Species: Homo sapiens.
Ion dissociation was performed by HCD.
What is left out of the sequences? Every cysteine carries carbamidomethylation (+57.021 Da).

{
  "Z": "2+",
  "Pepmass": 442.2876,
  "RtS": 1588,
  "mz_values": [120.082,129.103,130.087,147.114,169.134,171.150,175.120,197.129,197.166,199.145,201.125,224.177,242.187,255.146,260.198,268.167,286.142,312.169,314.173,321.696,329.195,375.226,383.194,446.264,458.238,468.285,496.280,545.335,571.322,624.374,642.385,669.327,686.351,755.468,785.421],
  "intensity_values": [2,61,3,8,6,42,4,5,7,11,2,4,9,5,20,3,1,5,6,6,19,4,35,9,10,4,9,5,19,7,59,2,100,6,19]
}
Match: KIPVADIK 50%; KLPVADIK 50%
Leucine and isoleucine cannot be told apart here.
Peaks accounted for (first sequence):
147.114	y1
260.198	y2
375.226	y3
446.264	y4
545.335	y5
642.385	y6
321.696	y6²⁺
755.468	y7
242.187	b2
624.374	b6
129.103	y1-H2O
130.087	y1-NH3
224.177	b2-H2O
268.167	internal PVA
286.142	internal VAD
383.194	internal PVAD
496.280	internal PVADI